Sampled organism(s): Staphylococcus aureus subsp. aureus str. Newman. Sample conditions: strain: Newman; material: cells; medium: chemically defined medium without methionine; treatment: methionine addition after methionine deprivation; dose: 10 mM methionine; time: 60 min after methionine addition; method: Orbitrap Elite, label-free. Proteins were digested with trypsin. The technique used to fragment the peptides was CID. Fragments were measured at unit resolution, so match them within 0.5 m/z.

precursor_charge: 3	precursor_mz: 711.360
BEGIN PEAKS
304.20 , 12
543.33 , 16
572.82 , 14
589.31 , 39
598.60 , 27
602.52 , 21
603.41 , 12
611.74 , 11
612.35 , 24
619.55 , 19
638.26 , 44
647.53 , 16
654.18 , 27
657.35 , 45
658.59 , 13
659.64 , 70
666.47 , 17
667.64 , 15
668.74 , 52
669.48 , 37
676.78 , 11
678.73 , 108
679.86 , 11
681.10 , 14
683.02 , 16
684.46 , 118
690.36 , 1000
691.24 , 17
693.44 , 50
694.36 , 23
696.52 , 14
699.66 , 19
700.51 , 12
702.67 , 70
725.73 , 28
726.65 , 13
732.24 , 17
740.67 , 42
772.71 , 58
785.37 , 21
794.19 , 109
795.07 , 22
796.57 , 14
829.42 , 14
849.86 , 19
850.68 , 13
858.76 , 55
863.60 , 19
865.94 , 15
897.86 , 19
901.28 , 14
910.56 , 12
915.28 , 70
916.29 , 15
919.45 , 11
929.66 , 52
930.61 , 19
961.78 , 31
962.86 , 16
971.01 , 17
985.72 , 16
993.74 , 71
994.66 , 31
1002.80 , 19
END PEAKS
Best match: VGM[Oxidation]IEHLNHRPQDLSGGQK (99%)
Mods: oxidation on M3; Formula: C89H146N30O29S; Share of listed intensity explained: 19%; Protein: Putative ABC transporter ATP-binding protein SAV2684 (SAV2684, Q99QV7); Position in protein: 133-151; Protein's organism: Staphylococcus aureus; Measured neutral mass: 2131.058 Da; Order not shown by the fragments: G2-M3, N8-R10, P11-D13, L14-Q18
Ions assigned: 794.19 [y14^2], 678.73 [y18^3], 993.74 [b18^2], 915.28 [y16^2], 858.76 [y15^2], 668.74 [y12^2], 589.31 [y6], 725.73 [y13^2], 602.52 [b10^2]